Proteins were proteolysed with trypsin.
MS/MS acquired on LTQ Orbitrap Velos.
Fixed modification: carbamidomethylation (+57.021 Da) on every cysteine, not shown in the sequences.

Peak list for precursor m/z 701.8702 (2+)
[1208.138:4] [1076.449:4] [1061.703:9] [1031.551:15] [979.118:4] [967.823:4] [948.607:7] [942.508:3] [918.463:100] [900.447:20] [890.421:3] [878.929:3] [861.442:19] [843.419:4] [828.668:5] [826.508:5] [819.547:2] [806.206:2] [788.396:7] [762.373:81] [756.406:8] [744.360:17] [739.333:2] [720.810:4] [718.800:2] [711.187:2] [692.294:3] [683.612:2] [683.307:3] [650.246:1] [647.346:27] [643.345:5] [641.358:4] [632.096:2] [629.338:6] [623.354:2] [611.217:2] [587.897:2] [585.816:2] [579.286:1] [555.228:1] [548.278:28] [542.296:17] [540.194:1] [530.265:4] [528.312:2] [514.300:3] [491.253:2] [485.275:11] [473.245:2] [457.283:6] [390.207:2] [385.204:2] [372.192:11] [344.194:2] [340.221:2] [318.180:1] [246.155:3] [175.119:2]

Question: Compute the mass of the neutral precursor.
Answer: It comes to 1401.726 Da, via (m/z − 1.00728) × 2.

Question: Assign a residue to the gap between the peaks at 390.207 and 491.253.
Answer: The observed gap, 101.046, agrees with the residue mass of threonine (T), 101.048.

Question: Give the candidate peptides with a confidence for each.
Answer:
* [Gln->pyro-Glu]-QLFLGVDVGTGSAR: 99%

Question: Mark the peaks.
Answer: 175.119 is y1 | 246.155 is y2 | 318.180 is internal FLG | 344.194 is a3 | 372.192 is b3 | 390.207 is y4 | 457.283 is a4 | 473.245 is y5-H2O | 485.275 is b4 | 491.253 is y5 | 514.300 is a5 | 530.265 is y6-H2O | 542.296 is b5 | 548.278 is y6 | 623.354 is b6-H2O | 629.338 is y7-H2O | 647.346 is y7 | 744.360 is y8-H2O | 762.373 is y8 | 861.442 is y9 | 900.447 is y10-H2O | 918.463 is y10 | 1031.551 is y11

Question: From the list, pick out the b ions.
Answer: b3, b4 and b5.

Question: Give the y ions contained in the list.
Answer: y1, y2, y4, y5, y6, y7, y8, y9, y10 and y11.

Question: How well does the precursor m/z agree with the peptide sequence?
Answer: Referenced to the computed m/z of 701.8699, the error is +0.4 ppm.